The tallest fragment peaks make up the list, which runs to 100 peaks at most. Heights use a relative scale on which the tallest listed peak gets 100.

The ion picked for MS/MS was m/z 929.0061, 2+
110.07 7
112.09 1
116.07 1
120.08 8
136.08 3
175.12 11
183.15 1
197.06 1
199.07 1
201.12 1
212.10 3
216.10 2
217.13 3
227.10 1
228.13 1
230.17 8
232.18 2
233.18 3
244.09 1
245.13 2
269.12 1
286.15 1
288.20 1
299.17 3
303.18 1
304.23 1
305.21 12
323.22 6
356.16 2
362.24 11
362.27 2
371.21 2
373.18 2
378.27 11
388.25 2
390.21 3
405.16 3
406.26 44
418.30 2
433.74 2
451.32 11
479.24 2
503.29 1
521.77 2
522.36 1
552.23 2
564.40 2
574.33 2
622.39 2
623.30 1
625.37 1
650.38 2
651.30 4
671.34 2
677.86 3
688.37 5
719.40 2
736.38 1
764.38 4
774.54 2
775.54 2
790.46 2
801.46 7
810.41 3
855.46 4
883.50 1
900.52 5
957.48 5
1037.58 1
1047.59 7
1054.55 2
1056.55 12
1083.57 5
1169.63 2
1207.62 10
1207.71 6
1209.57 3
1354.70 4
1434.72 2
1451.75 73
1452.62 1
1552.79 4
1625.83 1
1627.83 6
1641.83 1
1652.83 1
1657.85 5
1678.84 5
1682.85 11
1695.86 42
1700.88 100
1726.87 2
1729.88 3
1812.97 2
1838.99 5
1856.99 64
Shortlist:
1) [TMTpro]-TPFC[Carbamidomethyl]FVINALSQR | confident, 99%
Modifications: a TMTpro tag on the N-terminus and carbamidomethylation on C4
Monoisotopic mass: 1855.9939 Da
Matched intensity: 51%
Precursor neutral mass: 1855.998 Da
Order taken from the database: P2-F3
Peak identities: Imm-R-NH3 at 112.09 | Imm-F at 120.08 | y1 at 175.12 | y2-NH3 at 286.15 | int. INA at 299.17 | y2 at 303.18 | cleaved tag at 305.21 | y3-NH3 at 373.18 | a1 at 378.27 | y3 at 390.21 | int. PFC[Carbamidomethyl] at 405.16 | b1 at 406.26 | y4 at 503.29 | int. PFC[Carbamidomethyl]F at 552.23 | y5 at 574.33 | a3 at 622.39 | b3 at 650.38 | int. PFC[Carbamidomethyl]FV at 651.30 | y6-NH3 at 671.34 | y6 at 688.37 | int. PFC[Carbamidomethyl]FVI at 764.38 | y7 at 801.46 | b4 at 810.41 | y8-NH3 at 883.50 | y8 at 900.52 | b5 at 957.48 | y9 at 1047.59 | b6 at 1056.55 | b7 at 1169.63 | y10 at 1207.62 | b9 at 1354.70 | y12-NH3 at 1434.72 | y12 at 1451.75 | precursor at 1856.99

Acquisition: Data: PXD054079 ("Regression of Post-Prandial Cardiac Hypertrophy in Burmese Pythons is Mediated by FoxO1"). Sample origin: Python bivittatus. Sample details: material: heart ventricle tissue; mixed: pooled feeding timepoints (TMT multiplex). Peptides were produced with trypsin as the protease. The spectra were recorded on Q Exactive HF-X. Fragment m/z values are singly charged equivalents where a charge could be assigned, and as recorded otherwise.